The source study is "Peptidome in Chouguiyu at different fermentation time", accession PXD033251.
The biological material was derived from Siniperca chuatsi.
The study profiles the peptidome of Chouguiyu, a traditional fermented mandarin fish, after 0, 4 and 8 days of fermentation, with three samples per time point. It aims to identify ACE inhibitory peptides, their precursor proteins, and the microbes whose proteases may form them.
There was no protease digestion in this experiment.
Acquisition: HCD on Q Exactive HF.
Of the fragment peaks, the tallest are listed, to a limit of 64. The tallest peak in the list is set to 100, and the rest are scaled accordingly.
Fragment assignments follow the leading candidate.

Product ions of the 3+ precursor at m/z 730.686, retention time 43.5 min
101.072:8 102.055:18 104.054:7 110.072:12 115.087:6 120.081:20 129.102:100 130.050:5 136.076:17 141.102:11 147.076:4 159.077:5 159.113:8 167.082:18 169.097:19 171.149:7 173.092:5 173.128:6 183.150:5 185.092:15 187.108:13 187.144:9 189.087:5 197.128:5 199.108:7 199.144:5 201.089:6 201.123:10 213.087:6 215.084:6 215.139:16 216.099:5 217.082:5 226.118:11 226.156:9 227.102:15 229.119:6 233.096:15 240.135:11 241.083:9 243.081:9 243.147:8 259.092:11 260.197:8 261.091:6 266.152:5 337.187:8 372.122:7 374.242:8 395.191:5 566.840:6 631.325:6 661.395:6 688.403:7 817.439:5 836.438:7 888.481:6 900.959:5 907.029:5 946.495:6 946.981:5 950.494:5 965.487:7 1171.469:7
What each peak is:
* 102.055 = a1
* 233.096 = a2
* 243.081 = b2-18
* 374.242 = y3
* 260.197 = y2
* 101.072 = imm. Q
* 372.122 = b3-18
* 965.487 = y17^2
* 836.438 = y15^2
* 688.403 = y6
* 1171.469 = b10-18
* 104.054 = imm. M
* 261.091 = b2
* 888.481 = y8
* 900.959 = y16^2
* 817.439 = y7
Candidate: EMEEAQERADIAESQVNKL 0.90
Modified residues: none
Chemical formula: C89H148N26O36S
Theoretical neutral mass: 2189.0270 Da
Share of listed intensity explained: 21%
Cleavages seen: 8 of 18
Observed mass: 2189.036 Da
Residues the ladder does not order: E1-M2, A5-I11, S14-V16, K18-L19